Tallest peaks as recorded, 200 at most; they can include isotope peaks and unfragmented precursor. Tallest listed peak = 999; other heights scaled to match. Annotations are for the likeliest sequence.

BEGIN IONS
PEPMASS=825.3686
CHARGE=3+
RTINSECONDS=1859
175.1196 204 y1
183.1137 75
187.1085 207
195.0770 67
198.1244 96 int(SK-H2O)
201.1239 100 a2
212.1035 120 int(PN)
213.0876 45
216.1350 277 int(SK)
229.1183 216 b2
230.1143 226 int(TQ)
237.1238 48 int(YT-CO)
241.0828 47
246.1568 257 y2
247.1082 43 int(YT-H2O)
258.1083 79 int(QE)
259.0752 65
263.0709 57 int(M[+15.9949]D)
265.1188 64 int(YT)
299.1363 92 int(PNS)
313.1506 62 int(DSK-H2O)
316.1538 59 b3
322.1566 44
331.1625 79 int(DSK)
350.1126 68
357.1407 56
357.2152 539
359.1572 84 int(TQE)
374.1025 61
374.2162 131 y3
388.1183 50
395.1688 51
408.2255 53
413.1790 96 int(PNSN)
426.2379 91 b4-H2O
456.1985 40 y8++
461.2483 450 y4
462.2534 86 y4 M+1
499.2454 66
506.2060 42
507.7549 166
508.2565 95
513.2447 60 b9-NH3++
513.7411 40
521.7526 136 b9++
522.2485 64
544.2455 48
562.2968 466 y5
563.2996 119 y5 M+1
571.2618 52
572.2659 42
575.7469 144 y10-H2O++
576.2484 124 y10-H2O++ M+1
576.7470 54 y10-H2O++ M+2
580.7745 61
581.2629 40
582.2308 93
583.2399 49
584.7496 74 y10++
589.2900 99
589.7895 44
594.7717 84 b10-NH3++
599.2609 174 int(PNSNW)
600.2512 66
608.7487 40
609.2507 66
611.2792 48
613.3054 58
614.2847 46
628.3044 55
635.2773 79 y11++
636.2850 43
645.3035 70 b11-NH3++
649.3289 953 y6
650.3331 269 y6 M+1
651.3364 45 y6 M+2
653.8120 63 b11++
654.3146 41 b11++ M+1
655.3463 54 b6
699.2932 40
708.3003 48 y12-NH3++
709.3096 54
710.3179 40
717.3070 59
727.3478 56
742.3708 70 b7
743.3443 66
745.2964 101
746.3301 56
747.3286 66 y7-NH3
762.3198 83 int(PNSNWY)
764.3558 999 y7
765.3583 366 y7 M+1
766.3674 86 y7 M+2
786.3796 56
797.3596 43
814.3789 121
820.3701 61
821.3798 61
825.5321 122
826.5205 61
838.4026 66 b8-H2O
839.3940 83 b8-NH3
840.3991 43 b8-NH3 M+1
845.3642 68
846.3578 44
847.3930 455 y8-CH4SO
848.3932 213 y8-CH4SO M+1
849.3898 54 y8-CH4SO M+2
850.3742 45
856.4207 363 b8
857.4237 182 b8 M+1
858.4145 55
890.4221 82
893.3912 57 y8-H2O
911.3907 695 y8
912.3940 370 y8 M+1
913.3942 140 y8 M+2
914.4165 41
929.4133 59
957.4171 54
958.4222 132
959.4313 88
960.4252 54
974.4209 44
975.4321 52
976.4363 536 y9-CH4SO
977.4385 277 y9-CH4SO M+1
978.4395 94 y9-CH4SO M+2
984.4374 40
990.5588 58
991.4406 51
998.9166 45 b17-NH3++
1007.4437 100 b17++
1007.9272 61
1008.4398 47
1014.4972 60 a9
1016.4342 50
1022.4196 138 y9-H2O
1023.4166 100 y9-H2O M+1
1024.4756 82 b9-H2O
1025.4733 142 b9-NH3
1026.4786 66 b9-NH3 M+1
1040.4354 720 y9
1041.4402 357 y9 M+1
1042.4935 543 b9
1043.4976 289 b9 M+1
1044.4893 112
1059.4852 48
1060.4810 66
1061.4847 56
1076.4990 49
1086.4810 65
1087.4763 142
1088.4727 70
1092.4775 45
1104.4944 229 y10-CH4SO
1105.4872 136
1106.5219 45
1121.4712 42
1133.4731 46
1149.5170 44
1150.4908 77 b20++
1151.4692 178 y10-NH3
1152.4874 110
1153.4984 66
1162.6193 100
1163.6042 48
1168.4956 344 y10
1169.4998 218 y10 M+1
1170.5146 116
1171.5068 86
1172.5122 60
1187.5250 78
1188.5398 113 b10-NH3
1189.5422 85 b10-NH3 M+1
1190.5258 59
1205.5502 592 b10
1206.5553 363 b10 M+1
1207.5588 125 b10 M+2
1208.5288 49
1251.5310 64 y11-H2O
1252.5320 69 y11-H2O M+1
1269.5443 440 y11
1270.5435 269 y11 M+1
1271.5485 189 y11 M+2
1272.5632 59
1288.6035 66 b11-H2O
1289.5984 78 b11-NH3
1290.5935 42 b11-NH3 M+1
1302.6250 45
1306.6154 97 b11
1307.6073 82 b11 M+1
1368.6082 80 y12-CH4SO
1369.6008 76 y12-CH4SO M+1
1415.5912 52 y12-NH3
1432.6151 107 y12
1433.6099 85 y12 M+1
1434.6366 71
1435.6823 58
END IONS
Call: IDSKPNSNWYTQEM[+15.9949]DSTSQAR - 99%
Share of listed intensity explained: 72%; Cleavages seen: 17 of 20; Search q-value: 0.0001; Neutral mass: 2473.084 Da; Stretches of unproven order: I1-D2, K4-N6

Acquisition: Sample details: organism: Arabidopsis thaliana; strain: Columbia; material: submerged culture medium; genotype: wild type; medium: B5 liquid medium with 1% sucrose; extract: Lys-C/trypsin digest. Proteins were proteolysed with trypsin. Spectra were recorded on Q Exactive using HCD fragmentation.